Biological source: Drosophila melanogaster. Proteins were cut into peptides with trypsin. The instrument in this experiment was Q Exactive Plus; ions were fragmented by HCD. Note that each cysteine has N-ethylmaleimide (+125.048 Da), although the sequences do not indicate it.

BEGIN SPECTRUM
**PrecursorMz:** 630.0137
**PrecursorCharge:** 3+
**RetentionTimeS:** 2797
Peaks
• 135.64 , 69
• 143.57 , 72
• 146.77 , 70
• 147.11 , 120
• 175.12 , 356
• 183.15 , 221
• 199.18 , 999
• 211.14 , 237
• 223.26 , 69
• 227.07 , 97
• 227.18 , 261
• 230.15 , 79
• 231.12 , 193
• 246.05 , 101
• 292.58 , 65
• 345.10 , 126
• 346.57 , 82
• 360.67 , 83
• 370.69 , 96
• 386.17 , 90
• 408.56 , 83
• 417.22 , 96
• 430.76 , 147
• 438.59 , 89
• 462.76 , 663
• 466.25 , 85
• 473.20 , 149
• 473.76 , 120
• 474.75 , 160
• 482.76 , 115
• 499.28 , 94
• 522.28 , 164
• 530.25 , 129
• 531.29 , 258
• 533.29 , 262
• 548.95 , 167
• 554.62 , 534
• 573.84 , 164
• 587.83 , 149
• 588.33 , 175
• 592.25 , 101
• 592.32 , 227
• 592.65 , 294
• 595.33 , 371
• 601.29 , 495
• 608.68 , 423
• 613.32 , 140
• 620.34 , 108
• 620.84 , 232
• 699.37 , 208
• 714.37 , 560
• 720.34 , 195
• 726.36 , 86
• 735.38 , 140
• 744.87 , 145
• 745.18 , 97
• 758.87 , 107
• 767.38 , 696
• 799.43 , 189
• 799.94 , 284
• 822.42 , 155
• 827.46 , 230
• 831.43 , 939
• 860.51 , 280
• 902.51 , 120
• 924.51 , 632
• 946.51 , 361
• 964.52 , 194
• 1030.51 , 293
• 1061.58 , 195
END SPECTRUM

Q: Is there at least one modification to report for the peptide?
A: Yes. Modification(s): oxidation on M14.

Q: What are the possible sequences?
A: LIKNDDKHPLIAAM(+15.99)HR
Confidence in the match: near certain, 99%

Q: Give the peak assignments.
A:
175.12 y1
530.25 y4
601.29 y5
714.37 y6
924.51 y8
462.76 y8 2+
595.33 y10 2+
767.38 y13 2+
831.43 y14 2+
554.62 y14 3+
592.32 y15 3+
227.18 b2
699.37 b6
827.46 b7
964.52 b8
482.76 b8 2+
1061.58 b9
531.29 b9 2+
587.83 b10 2+
466.25 y4-CH4SO
860.51 y8-CH4SO
430.76 y8-CH4SO 2+
735.38 y13-CH4SO 2+
758.87 y13-NH3 2+
799.43 y14-CH4SO 2+
822.42 y14-H2O 2+
946.51 b8-H2O
473.76 b8-H2O 2+
522.28 b9-H2O 2+
199.18 a2
608.68 p-CH4SO 3+
183.15 internal PL-CO
211.14 internal PL
345.10 internal NDD
473.20 internal KNDD
588.33 b10 2+ isotope
592.65 y15 3+ isotope
799.94 y14-CH4SO 2+ isotope